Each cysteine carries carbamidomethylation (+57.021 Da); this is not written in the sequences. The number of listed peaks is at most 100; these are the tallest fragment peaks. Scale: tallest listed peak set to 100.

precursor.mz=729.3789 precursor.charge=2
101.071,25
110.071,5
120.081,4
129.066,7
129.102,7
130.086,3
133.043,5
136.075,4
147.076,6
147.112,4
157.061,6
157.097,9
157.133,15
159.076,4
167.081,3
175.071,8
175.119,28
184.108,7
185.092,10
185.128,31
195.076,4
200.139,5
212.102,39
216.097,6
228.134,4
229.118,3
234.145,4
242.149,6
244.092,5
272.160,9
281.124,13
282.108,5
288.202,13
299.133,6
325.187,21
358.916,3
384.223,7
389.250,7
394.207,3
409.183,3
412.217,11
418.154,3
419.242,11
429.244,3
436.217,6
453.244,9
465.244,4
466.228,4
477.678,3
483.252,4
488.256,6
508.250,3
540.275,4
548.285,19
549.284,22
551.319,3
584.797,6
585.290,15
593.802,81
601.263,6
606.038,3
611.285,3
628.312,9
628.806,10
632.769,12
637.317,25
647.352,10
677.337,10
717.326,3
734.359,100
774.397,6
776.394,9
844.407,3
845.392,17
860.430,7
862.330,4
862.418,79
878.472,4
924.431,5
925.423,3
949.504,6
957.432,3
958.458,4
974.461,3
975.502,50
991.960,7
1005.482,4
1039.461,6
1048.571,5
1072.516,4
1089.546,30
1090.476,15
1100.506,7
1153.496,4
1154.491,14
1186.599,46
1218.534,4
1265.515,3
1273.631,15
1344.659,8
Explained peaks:
Q immonium: 101.07
C(cam) immonium: 133.04
int(SP-CO): 157.10
a2: 157.13
int(AS): 159.08
int(SP-H2O): 167.08
y1: 175.12
int(PN-CO): 184.11
int(SP): 185.09
b2: 185.13
int(NL-CO): 200.14
int(PN): 212.10
int(NL): 228.13
int(LQ): 242.15
b3: 272.16
int(SPN-H2O): 281.12
y2: 288.20
int(SPN): 299.13
int(PNL): 325.19
y3: 389.25
int(SPNL): 412.22
int(PNLQ): 453.24
b5-H2O: 465.24
b5-NH3: 466.23
b5: 483.25
y8++: 488.26
y4: 549.28
y10-H2O++: 584.80
y10-NH3++: 585.29
y10++: 593.80
y11-H2O++: 628.31
y11-NH3++: 628.81
y11++: 637.32
y5: 677.34
y6-NH3: 717.33
y6: 734.36
y7-H2O: 844.41
y7-NH3: 845.39
y7: 862.42
y8: 975.50
y9-NH3: 1072.52
y9: 1089.55
y10: 1186.60
y11: 1273.63
y12: 1344.66
Leading candidate: LASPNLQGQCTLR
Match confidence: 0.99
Modifications: only the fixed ones
Calculated monoisotopic mass: 1456.7456 Da
Precursor mass error: -1.6 ppm
Bond coverage: 12 of 12
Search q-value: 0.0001
Order not shown by the fragments: none

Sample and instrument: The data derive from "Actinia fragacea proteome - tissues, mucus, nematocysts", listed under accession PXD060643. The sample was taken from Actinia fragacea. Experimental condition: material: nematocysts; extract: SDT buffer protein extract, trypsin digest. Protein cleavage by trypsin. Instrument used: Q Exactive HF.